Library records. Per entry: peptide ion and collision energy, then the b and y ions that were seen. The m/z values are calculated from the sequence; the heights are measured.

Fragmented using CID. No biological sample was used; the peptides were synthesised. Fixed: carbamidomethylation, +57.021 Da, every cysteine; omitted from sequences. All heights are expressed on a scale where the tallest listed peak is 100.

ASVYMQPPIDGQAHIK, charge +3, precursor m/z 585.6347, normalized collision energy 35
749.380 100 y13++ / 538.298 39 y10++ / 667.848 39 y12++ / 798.914 31 y14++ / 602.328 10 y11++ / 680.307 5 b6 / 421.208 3 b4 / 552.249 3 b5 /
1075.589 3 y10 / 842.430 2 y15++ / 258.145 2 b3 / 653.373 1 y6 / 768.400 1 y7 / 489.772 1 y9++ / 978.537 1 y9 / 327.190 1 y6++ /
260.197 1 y2 / 468.293 1 y4 / 748.354 1 b14++ / 384.704 1 y7++ / 804.896 1 b15++ / 441.246 1 y8++ / 777.360 1 b7 / 397.256 1 y3 /
987.497 1 b9 / 881.484 1 y8 / 1102.524 1 b10 / 874.413 1 b8 / 199.132 1 y3++ / 1203.648 1 y11 / 1159.545 1 b11 / 1334.688 1 y12

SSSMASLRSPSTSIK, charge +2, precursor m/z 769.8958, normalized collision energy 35
1392.679 100 b14 / 640.301 71 b13++ / 820.398 64 b8 / 682.864 64 y13++ / 719.393 61 y7 / 1279.595 57 b13 / 726.380 54 y14++ / 907.430 51 b9 /
632.361 45 y6 / 1075.611 45 y10 / 875.495 36 y8 / 1364.720 36 y13 / 1192.563 35 b12 / 1146.648 35 y11 / 988.579 27 y9 / 573.828 26 y11++ /
1091.515 26 b11 / 639.348 25 y12++ / 538.309 20 y10++ / 347.229 19 y3 / 664.297 19 b7 / 262.103 18 b3 / 535.309 17 y5 / 448.277 15 y4 /
260.197 13 y2 / 464.181 11 b5 / 596.785 11 b12++ / 1277.688 10 y12 / 546.261 9 b11++ / 551.213 9 b6 / 454.219 7 b9++ / 1004.483 6 b10 /
393.144 5 b4 / 438.251 4 y8++ / 360.200 3 y7++ / 1451.752 1 y14

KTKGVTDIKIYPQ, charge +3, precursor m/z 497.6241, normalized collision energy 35
486.298 100 b9++ / 624.372 49 b11++ / 681.885 40 y12++ / 672.898 40 b12++ / 244.129 40 y2 / 648.372 15 y5 / 542.840 12 b10++ / 761.456 9 y6 /
365.708 9 b7++ / 407.193 9 y3 / 147.076 8 y1 / 730.409 6 b7 / 422.250 6 b8++ / 489.269 6 y8++ / 876.483 5 y7 / 514.335 4 b5 /
381.231 3 y6++ / 843.493 3 b8 / 631.361 3 y11++ / 438.745 2 y7++ / 520.277 2 y4 / 358.245 2 b3 / 308.195 2 b6++ / 415.266 1 b4 /
257.671 1 b5++ / 230.150 1 b2 / 977.530 1 y8 / 971.588 1 b9 / 1133.620 1 y10 / 1084.672 1 b10 / 208.137 1 b4++ / 1247.736 1 b11 /
1076.599 1 y9

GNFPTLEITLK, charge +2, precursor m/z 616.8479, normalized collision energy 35
914.556 100 y8 / 531.316 43 y9++ / 319.140 24 b3 / 457.781 16 y8++ / 603.371 8 y5 / 1061.624 8 y9 / 474.329 7 y4 / 817.503 7 y7 /
361.245 5 y3 / 872.451 4 b8 / 1086.583 3 b10 / 716.455 3 y6 / 759.367 3 b7 / 630.325 2 b6 / 517.241 2 b5 / 588.337 1 y10++ /
260.197 1 y2 / 416.193 1 b4 / 302.189 1 y5++ / 973.499 1 b9 / 172.072 1 b2 / 409.255 1 y7++

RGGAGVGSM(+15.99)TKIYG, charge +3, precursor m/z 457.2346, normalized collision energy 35
566.301 100 b12++ / 647.832 15 b13++ / 239.103 13 y2 / 445.711 10 b10++ / 136.079 4 b3++ / 498.278 3 b6 / 509.759 3 b11++ / 436.713 3 y8++ /
581.329 2 y5 / 399.210 2 b5 / 408.202 1 y7++ / 364.686 1 y6++ / 395.187 1 b9++ / 321.670 1 b8++ / 555.300 1 b7 / 352.187 1 y3 /
728.365 1 y6 / 480.282 1 y4 / 249.643 1 b6++ / 278.154 1 b7++ / 642.332 1 b8 / 872.418 1 y8 / 815.397 1 y7 / 607.298 1 y13++ /
342.188 1 b4 / 514.758 1 y10++ / 486.247 1 y9++ / 890.415 1 b10 / 1018.510 1 b11 / 271.151 1 b3 / 291.168 1 y5++ / 789.367 1 b9 /
200.109 1 b5++ / 550.276 1 y11++ / 214.130 1 b2

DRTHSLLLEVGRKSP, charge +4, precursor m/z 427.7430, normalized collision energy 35
531.634 100 b14+++ / 531.646 100 y14+++ / 322.198 94 y6++ / 499.803 75 y9++ / 533.288 47 b9++ / 412.225 44 b7++ / 599.861 30 y11++ / 556.345 30 y10++ /
510.242 29 b4 / 502.623 26 b13+++ / 355.683 24 b6++ / 355.861 24 b9+++ / 443.261 21 y8++ / 299.141 20 b5++ / 468.767 20 b8++ / 255.625 18 b4++ /
459.925 14 b12+++ / 400.243 9 y11+++ / 544.320 8 y5 / 203.103 8 y2 / 386.719 6 y7++ / 597.274 6 b5 / 823.442 5 b7 / 407.891 5 b11+++ /
643.389 5 y6 / 445.930 5 y12+++ / 710.358 5 b6 / 487.299 4 y4 / 582.822 4 b10++ / 388.884 3 b10+++ / 371.233 3 y10+++ / 272.135 3 b2 /
272.664 3 y5++ / 373.183 2 b3 / 772.431 2 y7 / 689.383 2 b12++ / 479.612 2 y13+++ / 333.538 2 y9+++ / 331.198 1 y3 / 215.134 1 y6+++ /
611.333 1 b11++ / 244.153 1 y4++ / 753.431 1 b13++ / 936.526 1 b8 / 275.152 1 b7+++ / 258.149 1 y7+++ / 668.391 1 y12++ / 187.095 1 b3++ /
885.515 1 y8 / 998.599 1 y9 / 166.102 1 y3++ / 1065.569 1 b9 / 237.458 1 b6+++ / 182.112 1 y5+++ / 718.915 1 y13++

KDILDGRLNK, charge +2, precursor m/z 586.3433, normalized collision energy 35
522.296 100 y9++ / 702.389 27 y6 / 928.557 22 y8 / 815.473 22 y7 / 1043.584 20 y9 / 464.782 12 y8++ / 357.213 11 b3 / 513.291 11 b9++ /
244.129 10 b2 / 1025.574 7 b9 / 470.297 7 b4 / 798.447 6 b7 / 911.531 5 b8 / 408.240 4 y7++ / 374.240 2 y3 / 456.269 2 b8++ /
261.156 2 y2 / 530.341 1 y4 / 294.185 1 y5++ / 399.727 1 b7++ / 351.698 1 y6++ / 642.346 1 b6 / 293.166 1 b5++ / 587.362 1 y5 /
585.324 1 b5